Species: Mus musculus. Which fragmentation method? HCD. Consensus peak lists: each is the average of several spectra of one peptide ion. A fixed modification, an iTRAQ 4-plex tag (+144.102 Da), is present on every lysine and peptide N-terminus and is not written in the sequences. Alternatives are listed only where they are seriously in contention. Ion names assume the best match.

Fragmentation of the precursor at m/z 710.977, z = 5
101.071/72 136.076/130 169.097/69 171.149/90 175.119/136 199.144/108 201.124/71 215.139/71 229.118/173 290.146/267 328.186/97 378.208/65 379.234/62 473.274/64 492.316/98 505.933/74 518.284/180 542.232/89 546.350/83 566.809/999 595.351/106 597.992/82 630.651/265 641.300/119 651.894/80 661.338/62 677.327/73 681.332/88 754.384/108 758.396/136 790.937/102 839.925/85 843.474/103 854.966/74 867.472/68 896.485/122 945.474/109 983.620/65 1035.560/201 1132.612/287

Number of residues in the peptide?
A total of 28 residues.

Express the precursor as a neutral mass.
3549.849 Da, where the mass equals 5 times (m/z − 1.00728).

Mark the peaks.
175.119: y1, 290.146: y2, 542.232: y4, 641.300: y5, 754.384: y6, 867.472: y7, 1035.560: y9, 518.284: y9++, 1132.612: y10, 566.809: y10++, 378.208: y10+++, 546.350: b2, 983.620: b6, 758.396: b10++, 505.933: b10+++, 839.925: b11++, 595.351: b8-H3PO4++, 651.894: b9-H3PO4++, 790.937: b11-H3PO4++, 854.966: b12-H3PO4++, 945.474: b13-H2O++, 169.097: internal-PA, 171.149: internal-VV-CO, 199.144: internal-VV, 201.124: internal-ID-CO, 229.118: internal-ID, 328.186: internal-VVE, 379.234: internal-IPPA, 492.316: internal-PPALI, 101.071: imm(Q), 136.076: imm(Y)

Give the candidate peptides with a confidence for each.
EKPVIQHS[Phospho]IDYQTAVVEIPPALIVHDDR [0.99]